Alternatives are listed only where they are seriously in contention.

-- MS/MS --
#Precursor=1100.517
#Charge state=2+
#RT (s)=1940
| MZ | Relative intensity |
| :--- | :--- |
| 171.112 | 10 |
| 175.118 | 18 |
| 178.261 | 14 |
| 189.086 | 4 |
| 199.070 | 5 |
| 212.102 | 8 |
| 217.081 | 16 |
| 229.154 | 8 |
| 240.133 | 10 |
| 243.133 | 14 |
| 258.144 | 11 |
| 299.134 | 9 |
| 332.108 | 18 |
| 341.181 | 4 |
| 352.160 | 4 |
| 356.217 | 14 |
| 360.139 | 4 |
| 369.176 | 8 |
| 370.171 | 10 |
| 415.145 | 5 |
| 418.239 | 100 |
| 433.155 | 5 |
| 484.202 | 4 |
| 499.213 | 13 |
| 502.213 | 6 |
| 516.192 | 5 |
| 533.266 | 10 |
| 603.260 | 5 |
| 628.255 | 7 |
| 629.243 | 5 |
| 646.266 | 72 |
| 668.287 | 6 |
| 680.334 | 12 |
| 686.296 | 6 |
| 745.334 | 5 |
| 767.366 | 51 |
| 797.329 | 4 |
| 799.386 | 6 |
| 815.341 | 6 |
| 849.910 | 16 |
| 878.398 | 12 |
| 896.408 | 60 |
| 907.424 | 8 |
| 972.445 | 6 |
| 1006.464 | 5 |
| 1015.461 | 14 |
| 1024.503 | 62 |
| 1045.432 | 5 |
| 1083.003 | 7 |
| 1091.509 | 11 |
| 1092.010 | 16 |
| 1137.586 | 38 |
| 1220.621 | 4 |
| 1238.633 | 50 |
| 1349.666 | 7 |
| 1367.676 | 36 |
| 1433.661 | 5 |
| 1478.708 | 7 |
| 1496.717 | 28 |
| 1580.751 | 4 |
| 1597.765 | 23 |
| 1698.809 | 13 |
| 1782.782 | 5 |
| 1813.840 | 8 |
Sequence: GLSEDTTEETLKESFDGSVR
Chance of being right: 99%
Close rivals: none
PTMs: none
Formula: C91H146N24O39
Calculated monoisotopic mass: 2199.0179 Da
Intensity explained: 77%
Bond coverage: 16 of 19
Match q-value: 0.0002
Protein: Nucleolin (NCL, P19338)
Order taken from the database: G1-L2, G17-V19
Fragment matches: 418.239 y4, 1024.503 y9, 896.408 y8, 767.366 y7, 1238.633 y11, 1137.586 y10, 1367.676 y12, 1496.717 y13, 1597.765 y14, 332.108 int SED, 175.118 y1, 1092.010 p-H2O^2 13C, 217.081 int SE, 849.910 y15^2, 1015.461 y18^2, 1698.809 y15, 878.398 y8-H2O, 680.334 y6, 1091.509 p-H2O^2, 258.144 b3, 533.266 y5, 240.133 b3-H2O, 171.112 b2, 1813.840 y16, 907.424 y16^2, 369.176 b4-H2O, 1349.666 y12-H2O, 1478.708 y13-H2O, 799.386 y14^2, 686.296 b7-H2O, 815.341 b8-H2O, 502.213 b5, 1433.661 b13, 199.070 int SE-H2O, 1782.782 b16, 1045.432 b10-H2O, 1006.464 y18-H2O^2, 603.260 b6, 433.155 int SEDT, 189.086 int SE-CO, 1220.621 y11-H2O, 484.202 b5-H2O, 360.139 int TEE, 1580.751 y14-NH3

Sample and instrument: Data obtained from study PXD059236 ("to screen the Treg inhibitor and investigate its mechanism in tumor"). The sample was taken from Homo sapiens. Protein cleavage by trypsin. Recorded with HCD fragmentation (instrument: Orbitrap Fusion Lumos).